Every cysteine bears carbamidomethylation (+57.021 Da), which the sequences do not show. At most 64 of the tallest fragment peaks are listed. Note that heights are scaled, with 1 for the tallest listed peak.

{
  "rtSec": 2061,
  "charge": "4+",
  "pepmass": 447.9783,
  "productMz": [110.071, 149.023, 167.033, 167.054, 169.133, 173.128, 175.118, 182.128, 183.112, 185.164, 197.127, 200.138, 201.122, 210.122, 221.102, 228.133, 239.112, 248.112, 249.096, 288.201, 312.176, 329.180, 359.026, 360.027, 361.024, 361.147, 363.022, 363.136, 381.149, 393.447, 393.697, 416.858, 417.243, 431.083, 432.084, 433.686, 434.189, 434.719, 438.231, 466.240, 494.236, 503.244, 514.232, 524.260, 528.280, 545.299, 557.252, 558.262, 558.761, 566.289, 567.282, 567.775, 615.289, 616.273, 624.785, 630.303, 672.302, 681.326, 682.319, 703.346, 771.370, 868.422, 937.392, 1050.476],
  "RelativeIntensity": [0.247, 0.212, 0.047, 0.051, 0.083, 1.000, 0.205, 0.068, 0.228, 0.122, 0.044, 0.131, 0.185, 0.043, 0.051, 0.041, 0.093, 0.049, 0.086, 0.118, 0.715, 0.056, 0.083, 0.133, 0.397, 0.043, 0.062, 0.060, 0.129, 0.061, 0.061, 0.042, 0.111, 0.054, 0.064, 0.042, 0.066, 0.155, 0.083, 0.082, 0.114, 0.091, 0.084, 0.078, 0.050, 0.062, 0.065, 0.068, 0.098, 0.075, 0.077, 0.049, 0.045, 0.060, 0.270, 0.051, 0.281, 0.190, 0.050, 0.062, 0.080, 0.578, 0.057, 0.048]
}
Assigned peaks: 175.118 (y1), 312.176 (y2), 514.232 (y4), 672.302 (y6), 771.370 (y7), 868.422 (y8), 434.719 (y8^2+), 503.244 (y9^2+), 624.785 (y11^2+), 416.858 (y11^3+), 681.326 (y12^2+), 201.122 (b2), 329.180 (b3), 494.236 (y9-18^2+), 558.262 (y10-18^2+), 558.761 (y10-17^2+), 616.273 (y11-17^2+), 183.112 (b2-18), 173.128 (a2), 169.133 (PV-28 internal), 197.127 (PV internal), 200.138 (QV-28 internal), 228.133 (QV internal), 381.149 (DQH internal), 557.252 (PVGTSD internal), 110.071 (imm H)
Assignment: SLQVLDQHPVGTSDHR (99%)
Elemental formula: C75H121N25O26
Mass error: -4.1 ppm
Intensity explained: 63%
Precursor neutral mass: 1787.884 Da

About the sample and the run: Sample organism: Homo sapiens. Fragmentation by HCD.